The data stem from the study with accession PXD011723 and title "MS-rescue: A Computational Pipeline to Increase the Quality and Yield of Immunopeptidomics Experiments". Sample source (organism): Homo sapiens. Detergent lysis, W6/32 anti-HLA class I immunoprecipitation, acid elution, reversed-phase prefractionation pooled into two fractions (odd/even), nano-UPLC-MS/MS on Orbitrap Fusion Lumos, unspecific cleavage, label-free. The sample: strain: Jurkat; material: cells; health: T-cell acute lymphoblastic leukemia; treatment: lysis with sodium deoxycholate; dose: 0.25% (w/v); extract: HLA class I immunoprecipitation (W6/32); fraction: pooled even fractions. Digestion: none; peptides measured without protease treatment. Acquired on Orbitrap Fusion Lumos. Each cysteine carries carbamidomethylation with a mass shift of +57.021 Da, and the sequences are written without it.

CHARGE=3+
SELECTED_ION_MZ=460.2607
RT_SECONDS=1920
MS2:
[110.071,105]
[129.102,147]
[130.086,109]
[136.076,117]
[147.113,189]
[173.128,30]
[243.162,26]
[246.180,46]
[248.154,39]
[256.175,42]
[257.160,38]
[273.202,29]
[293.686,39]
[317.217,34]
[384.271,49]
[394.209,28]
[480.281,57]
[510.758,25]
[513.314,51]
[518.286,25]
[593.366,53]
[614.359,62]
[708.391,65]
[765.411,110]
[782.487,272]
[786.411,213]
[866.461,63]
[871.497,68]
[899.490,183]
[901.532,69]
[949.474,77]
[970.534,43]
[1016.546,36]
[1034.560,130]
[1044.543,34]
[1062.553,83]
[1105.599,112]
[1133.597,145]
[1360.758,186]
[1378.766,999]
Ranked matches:
1. RVKETGDLYAVK, secure, 99%
Molecular formula: C61H103N17O19 | Precursor mass error: -1.0 ppm | Bond coverage: 10 of 11 | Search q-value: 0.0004 | Source protein: Protein kinase C eta type (PRKCH, P24723) | Position in protein: 373-384 | Protein's organism: Homo sapiens | Observed mass: 1377.760 Da
Ion assignments: 147.113 -> y1 | 246.180 -> y2 | 317.217 -> y3 | 480.281 -> y4 | 593.366 -> y5 | 708.391 -> y6 | 765.411 -> y7 | 866.461 -> y8 | 256.175 -> b2 | 384.271 -> b3 | 513.314 -> b4 | 257.160 -> b4++ | 614.359 -> b5 | 786.411 -> b7 | 899.490 -> b8 | 1062.553 -> b9 | 1133.597 -> b10 | 129.102 -> y1-H2O | 130.086 -> y1-NH3 | 248.154 -> b4-H2O++ | 1044.543 -> b9-H2O | 871.497 -> a8 | 1034.560 -> a9 | 1105.599 -> a10 | 1378.766 -> parent | 136.076 -> imm Y